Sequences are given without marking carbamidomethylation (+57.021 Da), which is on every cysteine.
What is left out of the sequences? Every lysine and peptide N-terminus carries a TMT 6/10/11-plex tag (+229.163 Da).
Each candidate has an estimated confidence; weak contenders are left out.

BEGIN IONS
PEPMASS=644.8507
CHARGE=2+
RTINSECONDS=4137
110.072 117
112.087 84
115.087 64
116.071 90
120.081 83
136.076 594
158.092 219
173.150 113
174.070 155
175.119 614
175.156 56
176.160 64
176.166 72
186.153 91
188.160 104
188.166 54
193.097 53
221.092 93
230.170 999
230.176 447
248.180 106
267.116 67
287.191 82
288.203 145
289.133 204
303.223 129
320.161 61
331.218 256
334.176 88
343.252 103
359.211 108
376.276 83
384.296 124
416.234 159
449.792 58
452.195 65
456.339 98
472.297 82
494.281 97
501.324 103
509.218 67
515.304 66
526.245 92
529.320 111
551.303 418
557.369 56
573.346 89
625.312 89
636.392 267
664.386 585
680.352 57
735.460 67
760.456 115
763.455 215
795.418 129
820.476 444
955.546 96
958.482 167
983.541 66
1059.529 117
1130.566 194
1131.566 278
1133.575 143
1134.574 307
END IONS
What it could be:
1. TYGLVGYMR - almost certain, 99%
PTMs: only the fixed ones
Monoisotopic mass: 1287.6848 Da
Mass error: +1.6 ppm
Share of listed intensity explained: 59%
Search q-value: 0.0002
Precursor neutral mass: 1287.687 Da
Fragment annotation: 112.087 is immonium R-NH3; 136.076 is immonium Y; 158.092 is y1-NH3; 175.119 is y1; 193.097 is int(YG-CO); 221.092 is int(YG); 230.170 is cleaved tag; 289.133 is y2-NH3; 303.223 is a1; 320.161 is int(VGY); 331.218 is b1; 334.176 is int(YGL); 452.195 is y3-NH3; 494.281 is b2; 509.218 is y4-NH3; 526.245 is y4; 551.303 is b3; 625.312 is y5; 636.392 is a4; 664.386 is b4; 735.460 is a5; 763.455 is b5; 795.418 is y7; 820.476 is b6; 955.546 is a7; 958.482 is y8; 983.541 is b7

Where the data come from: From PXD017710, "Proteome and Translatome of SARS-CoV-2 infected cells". Material from Homo sapiens was analysed. The digest was prepared with trypsin. Instrument and fragmentation method: Q Exactive HF, HCD.